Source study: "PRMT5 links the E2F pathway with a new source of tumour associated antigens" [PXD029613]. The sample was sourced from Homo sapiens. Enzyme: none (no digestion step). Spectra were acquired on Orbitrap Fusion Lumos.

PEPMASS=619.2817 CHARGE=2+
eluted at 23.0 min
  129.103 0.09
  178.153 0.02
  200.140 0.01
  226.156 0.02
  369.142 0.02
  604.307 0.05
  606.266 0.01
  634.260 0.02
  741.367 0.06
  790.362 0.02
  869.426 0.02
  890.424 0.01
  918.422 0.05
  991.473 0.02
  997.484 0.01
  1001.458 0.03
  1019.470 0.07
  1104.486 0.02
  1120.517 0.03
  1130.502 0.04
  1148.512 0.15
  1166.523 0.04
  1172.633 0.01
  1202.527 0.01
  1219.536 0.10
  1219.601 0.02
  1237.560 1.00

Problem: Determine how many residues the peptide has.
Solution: Residue count: 10.

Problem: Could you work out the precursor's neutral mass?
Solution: Using (m/z − 1.00728) × 2, the mass is 1236.549 Da.

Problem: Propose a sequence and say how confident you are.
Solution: (pyro)-QEQQHRQTEA [secure, 99%]

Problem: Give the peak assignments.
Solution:
m/z 369.142: b3
m/z 604.307: y5
m/z 606.266: a5
m/z 634.260: b5
m/z 741.367: y6
m/z 790.362: b6
m/z 869.426: y7
m/z 890.424: a7
m/z 918.422: b7
m/z 991.473: a8
m/z 997.484: y8
m/z 1001.458: b8-H2O
m/z 1019.470: b8
m/z 1120.517: a9
m/z 1130.502: b9-H2O
m/z 1148.512: b9
m/z 1237.560: parent

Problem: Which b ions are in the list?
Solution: b3, b5, b6, b7, b8 and b9.

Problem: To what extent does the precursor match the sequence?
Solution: The expected m/z is 619.2814, making the error +0.4 ppm.

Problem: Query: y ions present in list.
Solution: y5, y6, y7 and y8.